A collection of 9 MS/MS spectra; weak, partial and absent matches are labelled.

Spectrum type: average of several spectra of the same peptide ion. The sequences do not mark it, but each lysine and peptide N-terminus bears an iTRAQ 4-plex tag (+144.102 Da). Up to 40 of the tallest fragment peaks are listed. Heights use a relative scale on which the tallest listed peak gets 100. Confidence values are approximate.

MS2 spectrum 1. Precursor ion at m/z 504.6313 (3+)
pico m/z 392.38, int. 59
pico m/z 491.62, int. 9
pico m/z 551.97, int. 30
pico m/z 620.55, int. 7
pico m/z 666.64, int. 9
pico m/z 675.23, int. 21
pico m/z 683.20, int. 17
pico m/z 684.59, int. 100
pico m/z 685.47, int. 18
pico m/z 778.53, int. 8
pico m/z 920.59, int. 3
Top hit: GKPYEGSITK
Reliability: fairly confident
Runners-up: n/a
Elemental formula: C60[13C]9H114N15[15N]3O19 | Theoretical neutral mass: 1510.8721 Da
What each peak is: y2 = 392.38, b8-H2O^2 = 551.97, y6 = 778.53, b6 = 920.59

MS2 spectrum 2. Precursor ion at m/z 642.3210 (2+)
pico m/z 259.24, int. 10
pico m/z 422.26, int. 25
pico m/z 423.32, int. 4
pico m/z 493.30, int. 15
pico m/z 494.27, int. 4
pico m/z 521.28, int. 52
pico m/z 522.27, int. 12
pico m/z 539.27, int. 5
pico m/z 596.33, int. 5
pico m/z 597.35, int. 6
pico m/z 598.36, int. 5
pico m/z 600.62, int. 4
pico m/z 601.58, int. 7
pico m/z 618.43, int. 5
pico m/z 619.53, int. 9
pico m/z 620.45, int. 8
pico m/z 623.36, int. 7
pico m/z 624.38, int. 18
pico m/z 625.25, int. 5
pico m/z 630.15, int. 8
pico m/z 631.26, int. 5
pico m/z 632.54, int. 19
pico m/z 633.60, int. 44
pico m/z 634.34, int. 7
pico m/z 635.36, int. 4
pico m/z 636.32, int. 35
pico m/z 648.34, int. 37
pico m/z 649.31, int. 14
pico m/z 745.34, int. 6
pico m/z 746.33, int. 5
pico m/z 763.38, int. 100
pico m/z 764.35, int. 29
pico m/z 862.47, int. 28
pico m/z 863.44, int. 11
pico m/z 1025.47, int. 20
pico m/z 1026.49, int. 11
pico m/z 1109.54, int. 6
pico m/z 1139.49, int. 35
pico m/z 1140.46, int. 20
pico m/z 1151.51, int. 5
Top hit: NYVN[Deamidated]GSTVER
Reliability: confident
Runners-up: n/a
Elemental formula: C51[13C]3H86N15[15N]O20 | Theoretical neutral mass: 1282.6275 Da
What each peak is: b1 = 259.24, b2 = 422.26, b2 13C = 423.32, a3 = 493.30, b3 = 521.28, b3 13C = 522.27, b4-H2O = 618.43, p-H2O^2 = 633.60, b4 = 636.32, y6 = 648.34, y6 13C = 649.31, y7-H2O = 745.34, y7 = 763.38, y7 13C = 764.35, y8 = 862.47, y9 = 1025.47, y9 13C = 1026.49, b9 = 1109.54

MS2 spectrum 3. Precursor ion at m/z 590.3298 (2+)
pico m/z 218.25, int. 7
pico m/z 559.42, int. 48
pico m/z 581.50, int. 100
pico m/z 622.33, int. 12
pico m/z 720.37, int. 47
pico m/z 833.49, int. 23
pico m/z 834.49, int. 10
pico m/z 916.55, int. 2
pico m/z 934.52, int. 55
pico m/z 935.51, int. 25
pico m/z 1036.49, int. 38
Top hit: TTLVDSMLR
Reliability: confident
Runners-up: n/a
Elemental formula: C47[13C]3H90N13[15N]O16S | Theoretical neutral mass: 1178.6451 Da
What each peak is: a1 = 218.25, b4 = 559.42, p-H2O^2 = 581.50, y6 = 720.37, y7 = 833.49, y7 13C = 834.49, y8-H2O = 916.55, y8 = 934.52, y8 13C = 935.51

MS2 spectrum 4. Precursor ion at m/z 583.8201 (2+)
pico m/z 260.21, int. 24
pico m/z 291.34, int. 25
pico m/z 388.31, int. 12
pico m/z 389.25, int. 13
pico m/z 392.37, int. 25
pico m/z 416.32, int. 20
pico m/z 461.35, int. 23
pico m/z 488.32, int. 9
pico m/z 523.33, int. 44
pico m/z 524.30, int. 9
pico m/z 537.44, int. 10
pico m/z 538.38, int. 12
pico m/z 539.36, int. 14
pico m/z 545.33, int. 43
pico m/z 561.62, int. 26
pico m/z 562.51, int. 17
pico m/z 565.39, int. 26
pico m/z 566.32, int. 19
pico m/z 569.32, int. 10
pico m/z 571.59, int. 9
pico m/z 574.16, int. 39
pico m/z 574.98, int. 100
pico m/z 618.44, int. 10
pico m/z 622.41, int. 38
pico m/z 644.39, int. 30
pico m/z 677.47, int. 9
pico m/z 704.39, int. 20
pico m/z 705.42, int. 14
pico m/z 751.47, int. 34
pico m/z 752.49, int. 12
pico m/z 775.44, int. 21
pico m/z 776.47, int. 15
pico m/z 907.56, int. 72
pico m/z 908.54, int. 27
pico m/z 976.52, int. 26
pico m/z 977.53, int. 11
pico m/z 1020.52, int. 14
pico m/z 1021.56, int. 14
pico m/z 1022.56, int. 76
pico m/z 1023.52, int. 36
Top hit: N[Deamidated]GVEVMTK
Reliability: confident
Runners-up: n/a
Elemental formula: C44[13C]6H87N11[15N]2O16S | Theoretical neutral mass: 1165.6256 Da
What each peak is: b1 = 260.21, y1 = 291.34, a3 = 388.31, y2 = 392.37, b3 = 416.32, y3 = 523.33, y3 13C = 524.30, b4 = 545.33, p-H2O^2 = 574.98, y4 = 622.41, b5 = 644.39, y5 = 751.47, y5 13C = 752.49, b6 = 775.44, y7 = 907.56, y7 13C = 908.54

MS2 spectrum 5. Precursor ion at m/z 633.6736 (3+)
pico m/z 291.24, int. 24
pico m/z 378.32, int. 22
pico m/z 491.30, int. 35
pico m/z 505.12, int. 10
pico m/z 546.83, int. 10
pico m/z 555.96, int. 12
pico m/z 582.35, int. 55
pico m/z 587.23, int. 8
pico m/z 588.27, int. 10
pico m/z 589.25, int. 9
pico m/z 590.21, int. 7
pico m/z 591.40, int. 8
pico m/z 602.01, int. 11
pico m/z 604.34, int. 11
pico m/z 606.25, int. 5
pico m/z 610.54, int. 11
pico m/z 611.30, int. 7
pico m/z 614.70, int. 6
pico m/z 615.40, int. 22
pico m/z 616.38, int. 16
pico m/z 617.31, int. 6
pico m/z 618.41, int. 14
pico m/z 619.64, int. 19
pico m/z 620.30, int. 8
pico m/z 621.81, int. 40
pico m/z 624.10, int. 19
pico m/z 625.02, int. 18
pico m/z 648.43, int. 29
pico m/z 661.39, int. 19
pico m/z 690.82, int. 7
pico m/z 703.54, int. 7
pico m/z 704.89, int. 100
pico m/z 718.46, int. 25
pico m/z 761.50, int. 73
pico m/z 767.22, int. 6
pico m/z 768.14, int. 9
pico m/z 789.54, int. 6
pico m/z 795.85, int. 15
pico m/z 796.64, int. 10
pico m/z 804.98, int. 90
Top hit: SNNTVYN[Deamidated]ATAGGIISK
Reliability: leaning
Runners-up: SN[Deamidated]NTVYNATAGGIISK, doubtful; SNN[Deamidated]TVYNATAGGIISK, doubtful
These differ only in where the modification sits.
What each peak is, taking the likeliest candidate: y1 = 291.24, y2 = 378.32, y3 = 491.30, b8^2 = 505.12, b9-H2O^2 = 546.83, b9^2 = 555.96, b10-H2O^2 = 582.35, b10^2 = 591.40, y4 = 604.34, b12^2 = 648.43, y5 = 661.39, b13^2 = 704.89, y6 = 718.46, b14^2 = 761.50, y7 = 789.54, b15-H2O^2 = 795.85, b15^2 = 804.98

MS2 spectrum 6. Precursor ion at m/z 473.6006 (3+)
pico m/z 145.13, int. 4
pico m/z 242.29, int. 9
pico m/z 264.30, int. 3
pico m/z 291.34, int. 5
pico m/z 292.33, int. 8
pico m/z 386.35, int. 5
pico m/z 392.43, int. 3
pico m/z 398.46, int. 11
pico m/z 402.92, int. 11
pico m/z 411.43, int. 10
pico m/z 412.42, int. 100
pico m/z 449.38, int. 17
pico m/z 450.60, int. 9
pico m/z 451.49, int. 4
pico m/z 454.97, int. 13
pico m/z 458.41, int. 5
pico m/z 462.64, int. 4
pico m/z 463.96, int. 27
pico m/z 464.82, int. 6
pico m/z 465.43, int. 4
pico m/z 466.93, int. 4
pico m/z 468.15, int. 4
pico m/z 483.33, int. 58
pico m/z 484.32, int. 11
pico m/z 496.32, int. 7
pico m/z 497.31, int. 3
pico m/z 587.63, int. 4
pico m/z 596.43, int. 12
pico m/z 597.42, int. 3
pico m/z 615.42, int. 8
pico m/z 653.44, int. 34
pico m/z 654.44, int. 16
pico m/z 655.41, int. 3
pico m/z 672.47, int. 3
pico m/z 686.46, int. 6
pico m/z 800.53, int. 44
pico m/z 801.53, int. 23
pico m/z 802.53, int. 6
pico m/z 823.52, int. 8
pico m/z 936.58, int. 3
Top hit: DLLEAHIPPGGR
Reliability: confident
Runners-up: n/a
Elemental formula: C60[13C]3H103N18[15N]O18 | Theoretical neutral mass: 1417.7799 Da
What each peak is: y3^2 = 145.13, y5^2 = 242.29, y4 = 386.35, y8^2 = 402.92, b6^2 = 412.42, y5 = 483.33, y5 13C = 484.32, y6 = 596.43, b4 = 615.42, b5 = 686.46, b6 = 823.52, b7 = 936.58

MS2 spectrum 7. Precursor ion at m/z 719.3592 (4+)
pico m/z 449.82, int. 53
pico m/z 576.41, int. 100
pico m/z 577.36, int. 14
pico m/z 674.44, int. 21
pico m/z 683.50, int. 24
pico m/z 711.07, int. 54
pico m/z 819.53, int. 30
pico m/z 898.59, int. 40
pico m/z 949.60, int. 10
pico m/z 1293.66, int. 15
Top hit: NNAGYPHNVVFDEDEIPSGVDVAK
Reliability: tentative
Runners-up: n/a
What each peak is: b7^2 = 449.82, y4 = 576.41, y4 13C = 577.36, y7 = 819.53, b7 = 898.59

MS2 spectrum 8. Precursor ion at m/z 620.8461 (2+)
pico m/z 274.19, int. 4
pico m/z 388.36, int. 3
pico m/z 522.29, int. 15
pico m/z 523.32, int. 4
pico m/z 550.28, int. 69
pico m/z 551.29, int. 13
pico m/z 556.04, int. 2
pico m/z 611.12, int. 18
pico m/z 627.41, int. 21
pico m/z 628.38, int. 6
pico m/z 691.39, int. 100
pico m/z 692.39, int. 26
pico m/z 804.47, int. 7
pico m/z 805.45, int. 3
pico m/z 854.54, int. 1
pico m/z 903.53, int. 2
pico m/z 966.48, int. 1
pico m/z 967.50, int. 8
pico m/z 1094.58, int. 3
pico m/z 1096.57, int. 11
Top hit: EYIPGVM[Oxidation]K
Reliability: fairly confident
Runners-up: n/a
Elemental formula: C51[13C]6H93N11[15N]2O15S | Theoretical neutral mass: 1239.6777 Da
What each peak is: a3 = 522.29, b3 = 550.28, b3 13C = 551.29, y5 = 691.39, y5 13C = 692.39, y6 = 804.47, y6 13C = 805.45, y7 = 967.50

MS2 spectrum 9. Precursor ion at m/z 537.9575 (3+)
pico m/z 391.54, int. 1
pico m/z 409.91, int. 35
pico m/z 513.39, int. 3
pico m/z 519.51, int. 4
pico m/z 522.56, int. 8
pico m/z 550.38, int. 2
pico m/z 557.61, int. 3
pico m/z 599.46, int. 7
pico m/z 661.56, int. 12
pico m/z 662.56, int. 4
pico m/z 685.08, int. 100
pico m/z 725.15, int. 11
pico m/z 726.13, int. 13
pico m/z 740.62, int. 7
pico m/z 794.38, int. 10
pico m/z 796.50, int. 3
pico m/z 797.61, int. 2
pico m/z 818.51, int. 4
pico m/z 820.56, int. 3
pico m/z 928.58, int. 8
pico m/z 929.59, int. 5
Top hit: VNGYSEIEREK
Reliability: fairly confident
Runners-up: n/a
Elemental formula: C64[13C]6H114N18[15N]2O23 | Theoretical neutral mass: 1610.8508 Da
What each peak is: y5^2 = 409.91, a4 = 550.38, y8^2 = 599.46, b10^2 = 661.56, y10^2 = 685.08, b6 = 794.38, y5 = 818.51

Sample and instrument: Sample organism: Arabidopsis thaliana. Precursors were fragmented using CID. Expect fragment mass errors of up to 0.5 m/z.